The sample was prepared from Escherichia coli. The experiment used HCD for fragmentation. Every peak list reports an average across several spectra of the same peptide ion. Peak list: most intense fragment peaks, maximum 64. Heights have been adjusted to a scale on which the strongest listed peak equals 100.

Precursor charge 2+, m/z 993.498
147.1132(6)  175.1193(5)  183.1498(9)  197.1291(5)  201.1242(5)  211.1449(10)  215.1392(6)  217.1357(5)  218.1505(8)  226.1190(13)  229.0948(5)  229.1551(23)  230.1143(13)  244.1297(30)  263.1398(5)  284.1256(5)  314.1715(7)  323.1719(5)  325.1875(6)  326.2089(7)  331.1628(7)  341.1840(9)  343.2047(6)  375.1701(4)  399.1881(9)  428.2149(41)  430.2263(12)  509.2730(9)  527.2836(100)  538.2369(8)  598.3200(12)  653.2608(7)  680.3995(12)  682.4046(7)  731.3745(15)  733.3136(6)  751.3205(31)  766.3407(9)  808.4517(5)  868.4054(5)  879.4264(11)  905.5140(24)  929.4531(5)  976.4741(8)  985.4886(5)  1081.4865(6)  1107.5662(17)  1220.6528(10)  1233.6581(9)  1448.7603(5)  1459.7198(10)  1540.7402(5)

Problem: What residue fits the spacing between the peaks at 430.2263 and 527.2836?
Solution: gap=97.0573; residue=proline (P); residue mass=97.0528

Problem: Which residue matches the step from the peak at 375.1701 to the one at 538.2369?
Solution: A gap of 163.0668 fits tyrosine (Y), residue mass 163.0633.

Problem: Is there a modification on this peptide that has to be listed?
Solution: No modifications to list.

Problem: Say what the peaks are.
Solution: y1 (147.1132); internal PL-CO (183.1498); y2-NH3 (201.1242); internal PL (211.1449); y2 (218.1505); internal DK (244.1297); internal PDA (284.1256); b3 (375.1701); y4 (430.2263); y5-H2O (509.2730); y5 (527.2836); b4 (538.2369); y6 (598.3200); b5 (653.2608); b6 (766.3407); y8 (808.4517); b7 (879.4264); y9 (905.5140); b9 (1081.4865); y11 (1107.5662); y12 (1220.6528); y14 (1448.7603); b13 (1459.7198)

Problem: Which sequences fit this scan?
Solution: MDKYDLLDSPPLAPPDAK (0.99)

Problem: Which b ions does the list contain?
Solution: b3, b4, b5, b6, b7, b9 and b13.

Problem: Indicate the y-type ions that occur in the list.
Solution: y1, y2, y4, y5, y6, y8, y9, y11, y12 and y14.

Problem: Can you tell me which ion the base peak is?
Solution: m/z 527.2836: y5, the last 5 residues (PPDAK), charge 1+.

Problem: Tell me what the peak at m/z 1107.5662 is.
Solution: The ion y11 accounts for m/z 1107.5662: the last 11 residues (DSPPLAPPDAK), charge 1+.